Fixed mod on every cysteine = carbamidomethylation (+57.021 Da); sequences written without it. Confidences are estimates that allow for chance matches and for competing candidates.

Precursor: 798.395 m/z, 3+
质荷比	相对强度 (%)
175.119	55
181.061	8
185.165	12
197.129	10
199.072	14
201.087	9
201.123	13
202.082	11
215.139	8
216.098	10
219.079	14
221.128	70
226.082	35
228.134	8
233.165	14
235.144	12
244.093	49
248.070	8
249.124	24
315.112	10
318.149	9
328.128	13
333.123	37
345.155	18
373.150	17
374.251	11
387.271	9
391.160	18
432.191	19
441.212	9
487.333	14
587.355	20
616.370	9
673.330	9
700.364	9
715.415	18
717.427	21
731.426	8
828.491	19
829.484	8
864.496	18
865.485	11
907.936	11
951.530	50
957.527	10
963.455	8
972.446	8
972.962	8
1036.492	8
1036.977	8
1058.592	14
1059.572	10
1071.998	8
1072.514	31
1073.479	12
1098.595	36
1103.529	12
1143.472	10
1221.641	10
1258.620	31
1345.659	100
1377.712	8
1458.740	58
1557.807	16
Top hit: ENFINSMVISCFSFTEIAKR
Assignment confidence: secure, 99%
PTMs: only the fixed ones | Formula: C106H165N27O32S2 | Intensity explained: 66% | Precursor neutral mass: 2392.163 Da | Residues whose order the peaks leave open: E1-N2, I4-M7, A18-K19
Fragment ions: 1345.659 y11, 221.128 internal-FT-28, 1458.740 y12, 175.119 y1, 951.530 y8, 244.093 b2, 333.123 internal-NSM, 1098.595 y9, 226.082 b2-18, 1258.620 y10, 249.124 internal-FT, 717.427 y6, 432.191 internal-NSMV, 864.496 y7, 391.160 b3, 373.150 b3-18, 1557.807 y13, 487.333 y4, 219.079 internal-SM, 201.123 internal-IS, 374.251 y3, 202.082 internal-NS, 315.112 internal-NSM-18, 216.098 a2, 318.149 internal-SMV, 616.370 y5, 673.330 y11(2+), 248.070 internal-SC, 228.134 internal-IN

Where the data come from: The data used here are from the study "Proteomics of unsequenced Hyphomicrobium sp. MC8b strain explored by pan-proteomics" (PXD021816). Sample: Hyphomicrobium sp. MC8b. Sample details: strain: MC8b; material: cells; medium: mineral minimal medium; time: exponential phase; genome: PRJEB40967. Proteins were digested with trypsin. MS used: Q Exactive HF.